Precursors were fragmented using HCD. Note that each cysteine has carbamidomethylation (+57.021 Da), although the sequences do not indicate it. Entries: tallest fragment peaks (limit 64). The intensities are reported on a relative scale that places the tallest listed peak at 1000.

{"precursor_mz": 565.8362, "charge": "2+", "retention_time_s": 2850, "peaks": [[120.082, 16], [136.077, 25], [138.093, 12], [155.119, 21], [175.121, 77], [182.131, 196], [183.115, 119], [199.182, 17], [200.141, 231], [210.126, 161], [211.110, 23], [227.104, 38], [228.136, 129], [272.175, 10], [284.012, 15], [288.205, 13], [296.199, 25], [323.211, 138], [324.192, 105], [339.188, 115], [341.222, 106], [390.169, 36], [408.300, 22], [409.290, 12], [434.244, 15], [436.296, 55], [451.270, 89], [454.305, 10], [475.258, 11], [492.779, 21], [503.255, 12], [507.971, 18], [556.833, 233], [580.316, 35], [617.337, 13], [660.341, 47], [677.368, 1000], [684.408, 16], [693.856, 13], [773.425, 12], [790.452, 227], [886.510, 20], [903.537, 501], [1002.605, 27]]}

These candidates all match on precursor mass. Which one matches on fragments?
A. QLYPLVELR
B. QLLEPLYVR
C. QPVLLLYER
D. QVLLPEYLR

QVLLPEYLR, labeled D. The counts of b and y ions that match are 3 for A, 3 for B, 3 for C and 12 for D.

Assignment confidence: very high, 99%
Matched peaks: 136.077 immonium Y | 175.121 y1 | 200.141 a2 | 210.126 b2-H2O | 211.110 b2-NH3 | 227.104 int PE | 228.136 b2 | 288.205 y2 | 323.211 b3-H2O | 324.192 b3-NH3 | 339.188 y5 2+ | 341.222 b3 | 390.169 int PEY | 434.244 y3-NH3 | 436.296 b4-H2O | 451.270 y3 | 454.305 b4 | 503.255 int LPEY | 556.833 parent-H2O 2+ | 580.316 y4 | 660.341 y5-NH3 | 677.368 y5 | 773.425 y6-NH3 | 790.452 y6 | 886.510 y7-NH3 | 903.537 y7 | 1002.605 y8